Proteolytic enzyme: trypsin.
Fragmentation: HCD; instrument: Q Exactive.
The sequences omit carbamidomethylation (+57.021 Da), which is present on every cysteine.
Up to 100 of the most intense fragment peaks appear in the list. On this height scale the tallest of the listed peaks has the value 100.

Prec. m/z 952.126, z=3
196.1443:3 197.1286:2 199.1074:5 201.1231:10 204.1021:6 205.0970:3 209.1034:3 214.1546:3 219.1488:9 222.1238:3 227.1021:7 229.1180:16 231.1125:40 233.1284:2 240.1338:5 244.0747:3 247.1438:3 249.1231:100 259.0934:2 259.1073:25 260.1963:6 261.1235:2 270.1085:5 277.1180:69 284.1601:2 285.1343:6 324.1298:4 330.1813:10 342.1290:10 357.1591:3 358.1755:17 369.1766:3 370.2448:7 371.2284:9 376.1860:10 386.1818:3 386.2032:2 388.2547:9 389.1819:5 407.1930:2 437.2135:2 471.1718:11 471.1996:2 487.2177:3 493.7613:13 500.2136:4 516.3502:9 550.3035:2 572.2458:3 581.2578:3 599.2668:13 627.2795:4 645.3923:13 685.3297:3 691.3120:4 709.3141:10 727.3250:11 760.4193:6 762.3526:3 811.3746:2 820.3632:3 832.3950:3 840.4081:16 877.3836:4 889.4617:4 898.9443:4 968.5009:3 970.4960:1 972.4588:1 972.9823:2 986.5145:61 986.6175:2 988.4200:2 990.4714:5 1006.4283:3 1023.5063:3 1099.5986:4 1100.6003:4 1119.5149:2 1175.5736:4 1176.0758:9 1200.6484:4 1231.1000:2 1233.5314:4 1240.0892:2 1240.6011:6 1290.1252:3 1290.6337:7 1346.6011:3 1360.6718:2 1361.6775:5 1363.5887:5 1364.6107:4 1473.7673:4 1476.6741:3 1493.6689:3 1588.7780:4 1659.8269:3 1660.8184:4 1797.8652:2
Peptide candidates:
#1 EFVEGTFTFHADLCTLPEDEKQIK (0.99)
Molecular formula: C128H192N30O42S
Calculated monoisotopic mass: 2853.3531 Da
Bonds covered: 17 of 23
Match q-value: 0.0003
Marked peaks: {"249.1231": "a2", "277.1180": "b2", "986.5145": "y8", "259.1073": "b2-H2O", "358.1755": "b3-H2O", "229.1180": "VE internal", "493.7613": "y8 2+", "645.3923": "y5", "599.2668": "PEDEK internal", "471.1718": "PEDE internal", "727.3250": "PEDEKQ internal", "342.1290": "PED internal", "376.1860": "b3", "201.1231": "VE-CO internal", "516.3502": "y4", "1176.0758": "y20 2+ M+1", "388.2547": "y3", "219.1488": "FV-CO internal", "371.2284": "y3-NH3", "370.2448": "y3-H2O", "227.1021": "PE internal", "1240.6011": "y21 2+ M+1", "760.4193": "y6", "285.1343": "FH internal", "260.1963": "y2", "199.1074": "PE-CO internal", "1363.5887": "b12-H2O", "1660.8184": "y14 M+1", "1100.6003": "y9 M+1", "1099.5986": "y9", "889.4617": "y7", "898.9443": "y15 2+", "324.1298": "HAD internal", "1200.6484": "y10", "691.3120": "b12 2+", "1588.7780": "y13", "1473.7673": "y12", "1175.5736": "y20 2+", "209.1034": "HA internal", "247.1438": "FV internal", "487.2177": "b4-H2O", "1659.8269": "y14", "968.5009": "y8-H2O", "386.1818": "TFH internal", "1476.6741": "b13-H2O", "1240.0892": "y21 2+", "386.2032": "EKQ internal", "471.1996": "FHAD internal", "407.1930": "GTFT internal", "437.2135": "HADL internal", "1360.6718": "y11", "550.3035": "y9 2+"}